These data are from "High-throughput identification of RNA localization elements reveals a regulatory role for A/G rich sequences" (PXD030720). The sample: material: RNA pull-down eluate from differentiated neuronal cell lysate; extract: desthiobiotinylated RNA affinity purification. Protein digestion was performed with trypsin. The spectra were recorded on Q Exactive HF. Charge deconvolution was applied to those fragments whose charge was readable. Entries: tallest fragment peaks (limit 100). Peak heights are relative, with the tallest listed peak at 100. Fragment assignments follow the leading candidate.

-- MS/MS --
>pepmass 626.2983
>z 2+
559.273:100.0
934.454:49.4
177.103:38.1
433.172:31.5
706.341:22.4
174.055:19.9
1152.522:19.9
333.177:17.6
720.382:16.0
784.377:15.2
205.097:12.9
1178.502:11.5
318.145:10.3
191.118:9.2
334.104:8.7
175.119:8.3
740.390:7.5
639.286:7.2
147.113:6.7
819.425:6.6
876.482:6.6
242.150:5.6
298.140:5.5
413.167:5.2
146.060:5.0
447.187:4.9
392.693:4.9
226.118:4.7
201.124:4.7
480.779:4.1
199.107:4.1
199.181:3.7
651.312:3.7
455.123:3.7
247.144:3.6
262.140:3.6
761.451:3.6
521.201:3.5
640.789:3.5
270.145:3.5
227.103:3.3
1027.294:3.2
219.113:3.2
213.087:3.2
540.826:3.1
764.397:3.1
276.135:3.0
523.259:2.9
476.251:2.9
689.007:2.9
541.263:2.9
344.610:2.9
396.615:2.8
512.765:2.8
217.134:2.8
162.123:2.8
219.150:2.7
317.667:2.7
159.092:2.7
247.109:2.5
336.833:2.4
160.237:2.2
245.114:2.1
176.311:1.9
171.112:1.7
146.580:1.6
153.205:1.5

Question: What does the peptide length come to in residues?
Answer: 10 residues in total.

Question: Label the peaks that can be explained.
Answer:
147.113 y1 +K
262.140 y2 +D
333.177 y3 +A
559.273 y5 +PE
706.341 y6 +F
819.425 y7 +L
934.454 y8 +D
1152.522 y9 +W[+31.9898]
318.145 b2 +VW[+31.9898]
433.172 b3 +D
245.114 y2-17
541.263 y5-18
199.107 internal PE-28
227.103 internal PE
298.140 internal PEA
334.104 internal W[+31.9898]D
413.167 internal PEAD
447.187 internal W[+31.9898]DL
159.092 immonium W

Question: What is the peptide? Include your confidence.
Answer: VW[+31.9898]DLFPEADK
ID confidence: strong, 90%

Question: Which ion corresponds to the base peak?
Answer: For m/z 559.273, the assignment is y5: the last 5 residues (PEADK), charge 1+.

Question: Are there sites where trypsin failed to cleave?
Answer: None present.

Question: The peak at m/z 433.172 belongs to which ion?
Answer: The ion at m/z 433.172 is b3, corresponding to the first 3 residues (VWD), charge 1+.

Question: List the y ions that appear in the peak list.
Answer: y1, y2, y3, y5, y6, y7, y8 and y9.